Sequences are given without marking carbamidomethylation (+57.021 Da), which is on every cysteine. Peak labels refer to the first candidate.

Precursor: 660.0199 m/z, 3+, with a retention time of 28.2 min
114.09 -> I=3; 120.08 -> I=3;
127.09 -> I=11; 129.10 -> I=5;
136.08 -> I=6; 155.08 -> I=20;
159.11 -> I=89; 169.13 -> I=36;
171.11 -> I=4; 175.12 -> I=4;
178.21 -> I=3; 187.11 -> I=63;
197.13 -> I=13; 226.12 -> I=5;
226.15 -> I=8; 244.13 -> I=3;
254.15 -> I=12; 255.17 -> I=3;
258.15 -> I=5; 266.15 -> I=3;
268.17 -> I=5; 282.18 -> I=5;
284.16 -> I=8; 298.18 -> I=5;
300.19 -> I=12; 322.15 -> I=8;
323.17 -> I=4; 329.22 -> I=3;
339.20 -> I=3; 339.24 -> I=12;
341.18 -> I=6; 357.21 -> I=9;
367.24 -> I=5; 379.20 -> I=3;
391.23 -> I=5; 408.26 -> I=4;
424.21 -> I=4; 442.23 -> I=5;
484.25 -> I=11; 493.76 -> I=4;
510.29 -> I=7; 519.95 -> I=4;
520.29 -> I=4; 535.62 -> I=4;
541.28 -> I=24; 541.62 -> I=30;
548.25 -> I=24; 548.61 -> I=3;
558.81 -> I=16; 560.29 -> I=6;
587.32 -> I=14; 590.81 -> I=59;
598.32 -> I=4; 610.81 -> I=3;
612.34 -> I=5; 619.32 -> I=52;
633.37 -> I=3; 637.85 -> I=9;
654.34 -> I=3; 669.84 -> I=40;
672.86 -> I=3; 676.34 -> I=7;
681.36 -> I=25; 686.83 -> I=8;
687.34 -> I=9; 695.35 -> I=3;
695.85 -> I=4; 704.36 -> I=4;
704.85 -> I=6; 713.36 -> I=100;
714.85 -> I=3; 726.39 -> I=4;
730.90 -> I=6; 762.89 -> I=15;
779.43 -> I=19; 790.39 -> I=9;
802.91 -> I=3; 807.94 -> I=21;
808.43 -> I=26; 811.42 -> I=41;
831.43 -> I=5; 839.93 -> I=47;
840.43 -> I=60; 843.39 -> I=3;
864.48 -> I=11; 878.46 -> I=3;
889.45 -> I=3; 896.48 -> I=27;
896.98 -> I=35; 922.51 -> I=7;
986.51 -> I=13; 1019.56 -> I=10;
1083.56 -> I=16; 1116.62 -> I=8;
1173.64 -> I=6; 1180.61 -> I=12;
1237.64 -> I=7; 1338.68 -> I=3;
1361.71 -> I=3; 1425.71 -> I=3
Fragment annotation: 175.12 is y1, 322.15 is y2, 548.25 is y4, 676.34 is y5, 790.39 is y6, 889.45 is y7, 986.51 is y8, 493.76 is y8(2+), 1083.56 is y9, 1180.61 is y10, 590.81 is y10(2+), 1237.64 is y11, 619.32 is y11(2+), 1338.68 is y12, 669.84 is y12(2+), 1425.71 is y13, 713.36 is y13(2+), 762.89 is y14(2+), 811.42 is y15(2+), 839.93 is y16(2+), 560.29 is y16(3+), 896.48 is y17(2+), 187.11 is b2, 300.19 is b3, 357.21 is b4, 258.15 is y2-64, 484.25 is y4-64, 612.34 is y5-64, 726.39 is y6-64, 922.51 is y8-64, 1019.56 is y9-64, 1116.62 is y10-64, 558.81 is y10-64(2+), 1173.64 is y11-64, 587.32 is y11-64(2+), 610.81 is y11-17(2+), 637.85 is y12-64(2+), 1361.71 is y13-64, 681.36 is y13-64(2+), 704.36 is y13-18(2+), 704.85 is y13-17(2+), 730.90 is y14-64(2+), 779.43 is y15-64(2+), 802.91 is y15-17(2+), 807.94 is y16-64(2+), 831.43 is y16-17(2+), 864.48 is y17-64(2+), 282.18 is b3-18, 339.20 is b4-18, 159.11 is a2, 329.22 is a4, 654.34 is precursor-17(3+), 127.09 is internal GP-28, 155.08 is internal GP, 169.13 is internal PV-28, 171.11 is internal LG, 197.13 is internal PV, 226.15 is internal KP, 254.15 is internal GPV, 266.15 is internal PVS-18, 268.17 is internal LGP, 284.16 is internal PVS, 341.18 is internal GPVS, 391.23 is internal PPPV, 442.23 is internal PVSTG, 633.37 is internal PPPVNK, 808.43 is y16-64(2+) isotope, 840.43 is y16(2+) isotope, 896.98 is y17(2+) isotope
Sequence: SVLGPVSTGPPPVNKPEM[Oxidation]R
Conf.: 99%
Chemical formula: C86H144N24O27S | Monoisotopic mass: 1977.0353 Da | Explained intensity: 86% | Bond coverage: 16 of 18 | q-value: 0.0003

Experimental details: Sample conditions: run type: standard; material: synthetic tryptic peptide pool. These are HCD spectra acquired on Orbitrap Fusion ETD. These are synthetic peptides, not a digest.